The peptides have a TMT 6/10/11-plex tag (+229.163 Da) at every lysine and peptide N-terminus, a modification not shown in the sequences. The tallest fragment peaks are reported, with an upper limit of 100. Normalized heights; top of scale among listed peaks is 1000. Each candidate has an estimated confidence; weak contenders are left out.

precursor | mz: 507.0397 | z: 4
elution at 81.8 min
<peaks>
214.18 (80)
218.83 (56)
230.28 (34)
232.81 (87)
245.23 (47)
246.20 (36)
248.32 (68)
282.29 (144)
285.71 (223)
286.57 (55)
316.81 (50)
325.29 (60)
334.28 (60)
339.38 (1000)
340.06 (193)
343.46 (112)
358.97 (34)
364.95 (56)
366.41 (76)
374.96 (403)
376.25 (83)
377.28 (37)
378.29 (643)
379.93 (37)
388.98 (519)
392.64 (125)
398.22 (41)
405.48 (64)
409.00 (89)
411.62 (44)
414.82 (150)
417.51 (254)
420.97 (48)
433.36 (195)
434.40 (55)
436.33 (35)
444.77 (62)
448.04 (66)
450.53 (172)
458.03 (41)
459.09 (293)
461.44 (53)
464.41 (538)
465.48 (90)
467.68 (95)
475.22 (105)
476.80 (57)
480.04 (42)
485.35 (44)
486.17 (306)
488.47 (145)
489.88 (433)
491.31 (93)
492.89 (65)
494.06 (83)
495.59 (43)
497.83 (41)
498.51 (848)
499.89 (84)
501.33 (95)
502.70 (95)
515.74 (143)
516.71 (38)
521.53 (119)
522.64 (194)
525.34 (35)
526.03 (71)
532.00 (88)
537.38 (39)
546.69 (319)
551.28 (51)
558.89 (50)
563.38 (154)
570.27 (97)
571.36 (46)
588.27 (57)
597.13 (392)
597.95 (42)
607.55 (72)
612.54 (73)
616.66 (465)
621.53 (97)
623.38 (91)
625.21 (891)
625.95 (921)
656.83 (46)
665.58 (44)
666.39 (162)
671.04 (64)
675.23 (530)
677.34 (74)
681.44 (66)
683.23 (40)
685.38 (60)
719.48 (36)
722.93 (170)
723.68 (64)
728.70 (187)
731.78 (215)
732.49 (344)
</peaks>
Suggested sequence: PHVNVGTIGHVDHGK, probability 0.99
PTMs: only the fixed ones | Calculated mass: 2024.1321 Da | Explained intensity: 42% | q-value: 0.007 | Protein: Elongation factor Tu, mitochondrial (Tufm, Q8BFR5) | Taxon: Mus musculus | Neutral mass: 2024.130 Da
Assigned peaks: 376.25 = y1, 433.36 = y2, 570.27 = y3, 685.38 = y4, 489.88 = y7++, 546.69 = y8++, 597.13 = y9++, 625.21 = y10++, 675.23 = y11++, 464.41 = b2, 232.81 = b2++, 563.38 = b3, 282.29 = b3++, 677.34 = b4, 339.38 = b4++, 388.98 = b5++, 467.68 = b7++, 621.53 = b10++, 728.70 = b12++, 486.17 = b12+++, 417.51 = b6++ or y10+++, 502.70 = precursor-H2O++++, 434.40 = y2 isotope, 465.48 = b2 isotope, 571.36 = y3 isotope

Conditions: The digestion used trypsin. Fragmentation: CID; instrument: Orbitrap Fusion Lumos. The fragment scans are low resolution (about ±0.5 m/z).